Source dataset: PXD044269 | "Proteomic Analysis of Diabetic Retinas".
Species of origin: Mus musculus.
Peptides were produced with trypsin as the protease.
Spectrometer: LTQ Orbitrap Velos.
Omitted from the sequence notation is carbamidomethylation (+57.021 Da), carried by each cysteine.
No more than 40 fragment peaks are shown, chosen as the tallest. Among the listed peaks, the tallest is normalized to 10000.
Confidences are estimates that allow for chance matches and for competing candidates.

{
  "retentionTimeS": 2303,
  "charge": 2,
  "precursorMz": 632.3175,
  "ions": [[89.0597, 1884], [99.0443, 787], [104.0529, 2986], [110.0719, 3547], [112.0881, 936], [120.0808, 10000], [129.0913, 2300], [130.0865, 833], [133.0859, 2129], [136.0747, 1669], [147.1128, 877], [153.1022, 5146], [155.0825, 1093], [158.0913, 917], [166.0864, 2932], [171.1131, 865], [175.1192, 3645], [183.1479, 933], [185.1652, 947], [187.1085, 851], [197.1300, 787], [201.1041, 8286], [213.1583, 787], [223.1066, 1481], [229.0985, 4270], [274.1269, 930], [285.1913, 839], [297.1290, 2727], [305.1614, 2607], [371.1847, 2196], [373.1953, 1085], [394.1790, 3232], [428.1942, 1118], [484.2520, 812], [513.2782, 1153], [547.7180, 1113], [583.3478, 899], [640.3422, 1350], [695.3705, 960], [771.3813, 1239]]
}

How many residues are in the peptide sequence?
The peptide is 11 residues long.

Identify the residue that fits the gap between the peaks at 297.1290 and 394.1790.
The observed gap, 97.0500, agrees with the residue mass of proline (P), 97.0528.

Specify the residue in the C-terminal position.
Phenylalanine, symbol F.

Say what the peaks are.
M immonium = 104.0529, F immonium = 120.0808, b2 = 155.0825, y1 = 166.0864, y2 = 297.1290, y3 = 394.1790, b4 = 428.1942, b6 = 640.3422, b7 = 771.3813

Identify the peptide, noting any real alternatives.
#1 GPLCLVMVPMF - near certain